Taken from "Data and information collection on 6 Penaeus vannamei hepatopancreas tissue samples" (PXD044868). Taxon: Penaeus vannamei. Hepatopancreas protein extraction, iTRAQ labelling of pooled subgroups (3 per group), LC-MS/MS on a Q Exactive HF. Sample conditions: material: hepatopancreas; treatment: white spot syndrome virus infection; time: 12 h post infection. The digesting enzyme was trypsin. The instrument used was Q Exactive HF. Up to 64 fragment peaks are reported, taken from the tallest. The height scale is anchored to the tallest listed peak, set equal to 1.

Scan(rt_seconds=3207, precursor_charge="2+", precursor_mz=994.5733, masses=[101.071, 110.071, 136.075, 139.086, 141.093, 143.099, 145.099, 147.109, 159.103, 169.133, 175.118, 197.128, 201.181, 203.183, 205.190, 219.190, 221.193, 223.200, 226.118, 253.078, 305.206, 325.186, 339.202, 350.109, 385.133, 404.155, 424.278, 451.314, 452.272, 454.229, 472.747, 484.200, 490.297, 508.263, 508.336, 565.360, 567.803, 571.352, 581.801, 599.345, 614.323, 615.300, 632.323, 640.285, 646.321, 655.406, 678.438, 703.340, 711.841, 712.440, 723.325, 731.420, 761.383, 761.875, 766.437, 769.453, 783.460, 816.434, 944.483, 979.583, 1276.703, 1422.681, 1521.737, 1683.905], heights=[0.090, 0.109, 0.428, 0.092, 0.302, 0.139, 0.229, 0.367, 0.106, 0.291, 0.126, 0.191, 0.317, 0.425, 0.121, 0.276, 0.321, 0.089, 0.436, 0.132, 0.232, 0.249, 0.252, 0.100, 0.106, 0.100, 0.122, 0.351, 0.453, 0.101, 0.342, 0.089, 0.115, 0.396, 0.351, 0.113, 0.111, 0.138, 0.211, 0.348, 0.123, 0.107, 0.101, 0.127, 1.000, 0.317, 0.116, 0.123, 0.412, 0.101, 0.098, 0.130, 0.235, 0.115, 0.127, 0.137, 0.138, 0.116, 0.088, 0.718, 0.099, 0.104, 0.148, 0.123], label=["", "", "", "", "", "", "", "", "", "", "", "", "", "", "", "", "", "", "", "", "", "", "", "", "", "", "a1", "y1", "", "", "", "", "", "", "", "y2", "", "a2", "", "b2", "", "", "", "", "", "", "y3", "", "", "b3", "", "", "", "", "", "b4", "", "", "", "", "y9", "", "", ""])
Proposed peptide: (+304.21)-FFLGPSLEDINK(+304.21) (moderate, 75%)